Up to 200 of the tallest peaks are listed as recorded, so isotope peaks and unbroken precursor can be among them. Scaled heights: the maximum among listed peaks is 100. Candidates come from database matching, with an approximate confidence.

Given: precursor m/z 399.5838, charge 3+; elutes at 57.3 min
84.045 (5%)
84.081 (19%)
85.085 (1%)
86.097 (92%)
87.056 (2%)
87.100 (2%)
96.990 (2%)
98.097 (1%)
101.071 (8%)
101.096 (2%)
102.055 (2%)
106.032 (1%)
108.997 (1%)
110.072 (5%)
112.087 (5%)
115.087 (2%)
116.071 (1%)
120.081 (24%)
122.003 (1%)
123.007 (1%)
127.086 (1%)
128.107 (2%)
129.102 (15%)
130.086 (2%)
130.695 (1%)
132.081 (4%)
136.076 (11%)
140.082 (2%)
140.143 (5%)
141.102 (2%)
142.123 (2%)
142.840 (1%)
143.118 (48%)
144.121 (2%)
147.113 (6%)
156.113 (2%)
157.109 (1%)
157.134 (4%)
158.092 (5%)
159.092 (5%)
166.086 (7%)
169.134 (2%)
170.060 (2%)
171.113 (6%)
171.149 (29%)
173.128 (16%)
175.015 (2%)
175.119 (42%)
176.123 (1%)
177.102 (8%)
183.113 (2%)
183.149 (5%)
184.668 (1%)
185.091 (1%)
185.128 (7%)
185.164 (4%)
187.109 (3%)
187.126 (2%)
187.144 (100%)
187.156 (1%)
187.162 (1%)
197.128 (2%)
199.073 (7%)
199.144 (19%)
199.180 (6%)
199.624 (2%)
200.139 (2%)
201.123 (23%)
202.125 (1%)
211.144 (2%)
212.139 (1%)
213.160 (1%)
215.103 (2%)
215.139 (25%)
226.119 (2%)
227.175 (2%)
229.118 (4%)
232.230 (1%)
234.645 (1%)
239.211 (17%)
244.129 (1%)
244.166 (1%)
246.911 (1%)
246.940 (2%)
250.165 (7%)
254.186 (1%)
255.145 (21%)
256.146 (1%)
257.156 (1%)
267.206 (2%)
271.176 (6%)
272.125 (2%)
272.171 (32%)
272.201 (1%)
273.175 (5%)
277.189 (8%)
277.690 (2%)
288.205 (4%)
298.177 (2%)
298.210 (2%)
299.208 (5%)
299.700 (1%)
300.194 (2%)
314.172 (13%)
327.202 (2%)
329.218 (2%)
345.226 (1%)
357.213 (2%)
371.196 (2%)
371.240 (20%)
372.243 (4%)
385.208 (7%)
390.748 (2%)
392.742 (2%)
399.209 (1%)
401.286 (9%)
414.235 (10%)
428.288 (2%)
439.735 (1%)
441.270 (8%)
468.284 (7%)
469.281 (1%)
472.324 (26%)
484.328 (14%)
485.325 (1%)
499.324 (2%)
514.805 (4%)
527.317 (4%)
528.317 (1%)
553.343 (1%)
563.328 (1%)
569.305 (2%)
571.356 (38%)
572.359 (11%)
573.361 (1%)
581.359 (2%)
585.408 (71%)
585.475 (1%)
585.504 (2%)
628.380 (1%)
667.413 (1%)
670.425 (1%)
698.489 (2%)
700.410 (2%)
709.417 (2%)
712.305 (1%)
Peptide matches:
1. (cam)-LKDIVSLVPR (80%)
2. LK(cam)DIVSLVPR (5%)
3. something else (15%)
Protein's organism: Homo sapiens | Observed mass: 1195.730 Da
Peaks accounted for, taking the likeliest candidate: 84.081: K-17 immonium | 85.085: K-17 immonium 13C | 86.097: L/I immonium | 87.100: L/I immonium 13C | 112.087: R-17 immonium | 141.102: b2-18^2 | 143.118: a1 | 144.121: a1 13C | 157.109: y1-18 | 158.092: y1-17 | 171.113: b1 | 175.119: y1 | 176.123: y1 13C | 255.145: y2-17 | 256.146: y2-17 13C | 272.171: y2 | 273.175: y2 13C | 299.208: b2 | 300.194: internal IVS | 327.202: y6-17^2 | 357.213: b6^2 | 371.240: y3 | 372.243: y3 13C | 414.235: b3 | 484.328: y4 | 499.324: a4 | 527.317: b4 | 528.317: b4 13C | 553.343: y5-18 | 571.356: y5 | 572.359: y5 13C | 573.361: y5 13C2 | 670.425: y6

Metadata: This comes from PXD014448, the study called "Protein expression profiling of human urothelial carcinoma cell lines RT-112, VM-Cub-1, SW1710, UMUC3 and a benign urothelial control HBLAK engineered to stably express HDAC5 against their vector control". The sample was obtained from Homo sapiens. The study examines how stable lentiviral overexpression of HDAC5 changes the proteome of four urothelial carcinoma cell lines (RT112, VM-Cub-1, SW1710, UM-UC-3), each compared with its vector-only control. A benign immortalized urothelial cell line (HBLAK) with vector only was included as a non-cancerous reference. Sample conditions: strain: HBLAK; material: cultured cells; genotype: empty vector control; health: benign urothelial; medium: CnT-Prime epithelial culture medium. The digesting enzyme was trypsin. Mass spectrometer Q Exactive, fragmentation HCD.